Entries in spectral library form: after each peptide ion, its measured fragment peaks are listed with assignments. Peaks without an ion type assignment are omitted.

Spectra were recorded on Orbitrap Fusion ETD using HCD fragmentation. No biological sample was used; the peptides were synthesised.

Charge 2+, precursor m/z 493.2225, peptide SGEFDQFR
712.340/100 = y5,
565.272/59 = y4,
145.061/36 = b2,
450.245/35 = y3,
274.103/27 = b3,
102.055/22 = E immonium,
841.383/21 = y6,
322.187/20 = y2,
898.405/15 = y7,
117.066/14 = a2,
175.119/13 = y1,
120.081/13 = F immonium,
187.071/13 = internal GE,
548.246/7 = y4-NH3,
433.219/7 = y3-NH3,
823.369/7 = y6-H2O,
356.673/6 = y5++,
256.093/5 = b3-H2O,
246.108/5 = a3,
259.107/5 = internal EF-H2O,
159.077/4 = internal GE-CO,
391.161/4 = internal FDQ,
249.123/4 = internal EF-CO,
277.118/3 = internal EF,
305.159/3 = y2-NH3,
484.213/3 = p-H2O++,
440.698/3 = y7-H2O++
Conf.: 0.99

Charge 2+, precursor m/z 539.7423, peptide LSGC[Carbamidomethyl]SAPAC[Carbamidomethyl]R
503.239/100 = y4,
661.308/73 = y6,
878.359/59 = y8,
965.392/35 = y9,
574.276/33 = y5,
201.123/19 = b2,
173.128/18 = a2,
821.338/14 = y7,
411.172/12 = y7++,
240.134/9 = b3-H2O,
218.059/8 = internal GC[Carbamidomethyl],
133.043/8 = C(cam) immonium,
305.091/7 = internal SGC[Carbamidomethyl],
390.179/6 = a4,
530.736/6 = p-H2O++,
483.199/5 = y9++,
418.176/4 = b4,
947.378/4 = y9-H2O,
486.214/4 = y4-NH3,
175.119/4 = y1,
322.152/4 = y6-H2O++,
531.231/3 = p-NH3++,
406.184/3 = y3,
287.079/3 = internal SGC[Carbamidomethyl]-H2O,
485.231/3 = y4-H2O,
576.240/3 = b6,
183.113/3 = b2-H2O
Conf.: 0.99

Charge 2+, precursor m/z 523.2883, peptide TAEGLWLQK
145.097/100 = a2,
873.482/91 = y7,
173.092/73 = b2,
744.440/54 = y6,
574.334/25 = y4,
388.255/25 = y3,
855.471/17 = y7-H2O,
275.171/17 = y2,
944.519/15 = y8,
147.113/15 = y1,
258.145/12 = y2-NH3,
687.419/8 = y5,
159.091/8 = W immonium,
357.191/7 = internal GLW,
129.102/7 = y1-H2O,
101.071/7 = Q immonium,
302.135/7 = b3,
257.161/6 = y2-H2O,
201.086/6 = internal AE,
514.284/5 = p-H2O++,
242.149/5 = internal LQ,
130.086/5 = y1-NH3,
486.234/4 = internal EGLW,
102.055/4 = E immonium,
470.275/4 = internal GLWL,
359.154/4 = b4,
428.230/3 = internal WLQ,
155.081/3 = b2-H2O,
300.171/3 = internal LW,
454.229/3 = b5-H2O
Conf.: 0.99

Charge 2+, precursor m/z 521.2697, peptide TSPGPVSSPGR
427.229/100 = y9++,
350.192/26 = y7++,
503.257/14 = y5,
756.398/14 = y8,
853.451/11 = y9,
699.378/11 = y7,
155.081/5 = internal PG,
189.086/4 = b2,
416.225/4 = y4,
378.703/3 = y8++,
161.092/3 = a2,
470.745/3 = y10++,
351.203/3 = internal PGPV,
602.326/3 = y6,
512.263/2 = p-H2O++,
169.134/2 = internal PV-CO,
329.193/2 = y3,
197.128/1 = internal PV,
127.086/1 = internal PG-CO,
325.150/1 = b4-H2O
Conf.: 0.99